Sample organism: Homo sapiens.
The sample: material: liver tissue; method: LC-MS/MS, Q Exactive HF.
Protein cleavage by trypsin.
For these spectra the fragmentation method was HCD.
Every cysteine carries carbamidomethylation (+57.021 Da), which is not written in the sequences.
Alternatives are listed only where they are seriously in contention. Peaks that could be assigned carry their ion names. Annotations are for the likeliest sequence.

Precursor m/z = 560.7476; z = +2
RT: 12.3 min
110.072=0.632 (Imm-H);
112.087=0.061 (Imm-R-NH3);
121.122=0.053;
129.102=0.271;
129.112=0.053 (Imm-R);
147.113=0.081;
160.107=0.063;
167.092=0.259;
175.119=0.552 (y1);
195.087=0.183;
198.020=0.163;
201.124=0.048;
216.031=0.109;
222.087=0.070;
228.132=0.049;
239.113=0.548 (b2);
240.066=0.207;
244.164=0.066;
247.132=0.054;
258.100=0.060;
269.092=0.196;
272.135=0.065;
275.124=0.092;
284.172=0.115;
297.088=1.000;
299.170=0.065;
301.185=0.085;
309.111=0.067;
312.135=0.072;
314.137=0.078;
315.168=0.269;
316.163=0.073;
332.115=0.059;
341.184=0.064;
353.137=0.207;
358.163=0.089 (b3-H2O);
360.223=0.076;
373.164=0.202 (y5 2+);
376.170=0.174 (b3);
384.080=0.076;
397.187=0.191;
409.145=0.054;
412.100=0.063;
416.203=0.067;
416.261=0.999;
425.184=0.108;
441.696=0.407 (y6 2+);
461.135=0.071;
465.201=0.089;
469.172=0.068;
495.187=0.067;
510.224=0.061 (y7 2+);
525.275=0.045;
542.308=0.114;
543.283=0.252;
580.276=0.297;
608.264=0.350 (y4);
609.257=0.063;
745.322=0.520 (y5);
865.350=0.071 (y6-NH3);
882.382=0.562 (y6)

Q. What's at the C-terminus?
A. Arginine, written R.

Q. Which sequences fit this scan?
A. THHHLCCR [firm, 99%]

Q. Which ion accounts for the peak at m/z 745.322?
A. For m/z 745.322, the assignment is y5: the last 5 residues (HLCCR), charge 1+.